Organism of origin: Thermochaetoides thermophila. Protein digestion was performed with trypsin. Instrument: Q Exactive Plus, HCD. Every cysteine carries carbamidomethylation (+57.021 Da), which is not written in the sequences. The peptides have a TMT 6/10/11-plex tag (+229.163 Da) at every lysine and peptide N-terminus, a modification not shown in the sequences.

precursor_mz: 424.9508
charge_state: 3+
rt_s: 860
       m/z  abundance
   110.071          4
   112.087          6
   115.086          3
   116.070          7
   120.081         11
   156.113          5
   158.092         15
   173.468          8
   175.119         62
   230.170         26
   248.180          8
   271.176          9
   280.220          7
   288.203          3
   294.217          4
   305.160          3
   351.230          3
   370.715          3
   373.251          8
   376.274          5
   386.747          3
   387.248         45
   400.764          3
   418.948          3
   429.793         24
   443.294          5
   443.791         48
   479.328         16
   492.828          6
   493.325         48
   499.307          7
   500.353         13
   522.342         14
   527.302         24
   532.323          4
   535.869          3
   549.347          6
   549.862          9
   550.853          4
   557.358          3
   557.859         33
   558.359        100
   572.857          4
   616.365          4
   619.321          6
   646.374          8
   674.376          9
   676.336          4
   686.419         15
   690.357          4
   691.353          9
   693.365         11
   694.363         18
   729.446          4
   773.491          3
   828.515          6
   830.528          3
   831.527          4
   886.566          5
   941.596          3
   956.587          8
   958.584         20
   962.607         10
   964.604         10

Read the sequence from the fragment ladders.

The neutral mass is 1271.831 Da for the 3+ precursor at m/z 424.9508.

y ladder (C-terminus first), start = water + proton (19.018):
y1 175.119: +156.101 = R
y2 288.203: +113.084 = L/I
y4 500.353: +212.150 = tentatively L/I + V, order unknown
y? 686.419: +186.066 = tentatively W, or A + D, or E + G, order unknown
Last y ion to MH+: 586.42 = K(+229.16) with the terminal +229.16

Stepping through the b ions from the N-terminus, beginning from a proton (1.007):
b? 773.491: +772.484 = tentatively K(+229.16) + W, after taking off the terminal +229.16, order unknown
b? 886.566: +113.075 = L/I
Remainder from the last b ion to MH+ minus water: 368.26 = a gap that this step does not resolve

b 886.566 plus y 288.203 differs from the neutral mass plus two protons by 99.08 = V

These steps get as far as K[gap 186.066]LVLR, leaving the gaps open. L is written for L/I.

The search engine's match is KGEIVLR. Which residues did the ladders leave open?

- GE: calculated 186.064, observed 186.066
Peptide mass: 1271.833 Da (calculated).

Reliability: 95%
Interpreted peaks: 112.087 [imm. R-NH3], 158.092 [y1-NH3], 175.119 [y1], 230.170 [intact tag], 271.176 [y2-NH3], 288.203 [y2], 294.217 [b1++], 387.248 [b3++], 418.948 [parent-H2O+++], 443.791 [b4++], 493.325 [b5++], 500.353 [y4], 549.862 [b6++], 686.419 [y6], 773.491 [b3], 886.566 [b4]